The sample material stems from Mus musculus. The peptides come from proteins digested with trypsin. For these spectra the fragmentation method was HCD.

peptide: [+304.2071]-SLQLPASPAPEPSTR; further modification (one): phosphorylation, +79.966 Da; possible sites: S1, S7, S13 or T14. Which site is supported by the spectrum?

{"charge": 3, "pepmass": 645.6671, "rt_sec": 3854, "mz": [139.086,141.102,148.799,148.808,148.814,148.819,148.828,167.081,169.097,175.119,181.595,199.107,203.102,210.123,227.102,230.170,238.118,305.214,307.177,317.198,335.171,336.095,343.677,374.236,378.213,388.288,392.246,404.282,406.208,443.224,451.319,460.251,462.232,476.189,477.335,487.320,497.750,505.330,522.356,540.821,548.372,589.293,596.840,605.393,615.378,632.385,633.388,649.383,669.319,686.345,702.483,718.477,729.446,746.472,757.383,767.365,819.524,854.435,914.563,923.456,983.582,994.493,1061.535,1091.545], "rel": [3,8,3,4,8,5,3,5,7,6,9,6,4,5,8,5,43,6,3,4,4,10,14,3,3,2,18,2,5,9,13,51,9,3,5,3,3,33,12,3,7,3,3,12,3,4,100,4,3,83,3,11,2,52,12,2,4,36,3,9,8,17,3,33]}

The position is S7, as in [+304.2071]-SLQLPAS[+79.9663]PAPEPSTR. b2 at 505.330, b3 at 633.388 and b4 at 746.472: consistent with S7, not with S1. Fits S7, not S13: y4 at 460.251, y6 at 686.345 and y8 at 854.435. For y4 at 460.251, y6 at 686.345 and y8 at 854.435, S7 gives a match and placement on T14 gives none.

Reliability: 0.99
Fragment assignments: {"internal PA-CO": 141.10, "internal PA": 169.10, "y1": 175.12, "internal PE-CO": 199.11, "internal PE": 227.10, "intact tag": 305.21, "internal PAS[+79.9663]": 336.10, "y6++": 343.68, "b1": 392.25, "y4-NH3": 443.22, "y4": 460.25, "y9-H3PO4++": 462.23, "a2": 477.34, "b2-H2O": 487.32, "y10-H3PO4++": 497.75, "b2": 505.33, "y5": 589.29, "a3": 605.39, "b3-H2O": 615.38, "b3": 633.39, "y6-NH3": 669.32, "y6": 686.35, "a4": 718.48, "b4-NH3": 729.45, "b4": 746.47, "y7": 757.38, "y8": 854.44, "b6": 914.56, "y9-H3PO4": 923.46, "b7-H3PO4": 983.58, "y10-H3PO4": 994.49, "y11-H3PO4": 1091.55}